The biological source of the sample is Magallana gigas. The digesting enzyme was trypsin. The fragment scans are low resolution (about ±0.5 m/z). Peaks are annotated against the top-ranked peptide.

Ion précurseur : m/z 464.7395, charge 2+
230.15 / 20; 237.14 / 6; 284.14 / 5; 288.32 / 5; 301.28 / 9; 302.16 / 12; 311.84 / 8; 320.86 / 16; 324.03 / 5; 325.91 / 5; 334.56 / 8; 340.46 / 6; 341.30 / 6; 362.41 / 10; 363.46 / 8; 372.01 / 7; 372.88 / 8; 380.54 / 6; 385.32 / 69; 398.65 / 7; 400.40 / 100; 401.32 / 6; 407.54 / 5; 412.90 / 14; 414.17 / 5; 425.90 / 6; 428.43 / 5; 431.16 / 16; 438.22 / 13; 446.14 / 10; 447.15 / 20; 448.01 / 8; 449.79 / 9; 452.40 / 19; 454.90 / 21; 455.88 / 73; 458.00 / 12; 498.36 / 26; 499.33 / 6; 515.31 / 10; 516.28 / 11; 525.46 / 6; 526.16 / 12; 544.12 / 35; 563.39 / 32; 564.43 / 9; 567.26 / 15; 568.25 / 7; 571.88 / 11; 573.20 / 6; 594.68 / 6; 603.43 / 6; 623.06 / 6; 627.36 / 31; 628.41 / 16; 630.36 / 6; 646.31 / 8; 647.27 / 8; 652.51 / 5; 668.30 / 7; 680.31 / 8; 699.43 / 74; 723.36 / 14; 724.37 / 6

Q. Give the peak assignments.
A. b3-H2O+ 284.14, y2+ 288.32, b3+ 302.16, y3+ 385.32, b4+ 431.16, prec-H2O++ 455.88, y4+ 498.36, y4+ M+1 499.33, a5+ 516.28, b5-H2O+ 526.16, b5+ 544.12, y5+ 627.36, y5+ M+1 628.41

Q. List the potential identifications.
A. DGEEIPLR
Conf.: almost certain, 99%

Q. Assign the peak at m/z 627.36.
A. The peak at m/z 627.36 comes from y5+, that is, the last 5 residues (EIPLR), charge 1+.

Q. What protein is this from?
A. DnaJ homolog subfamily C member 22 (CGI_10014254, K1QR73), residues 224 to 231; number of other genes with the same peptide: 2.

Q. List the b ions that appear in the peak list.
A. b3, b4 and b5.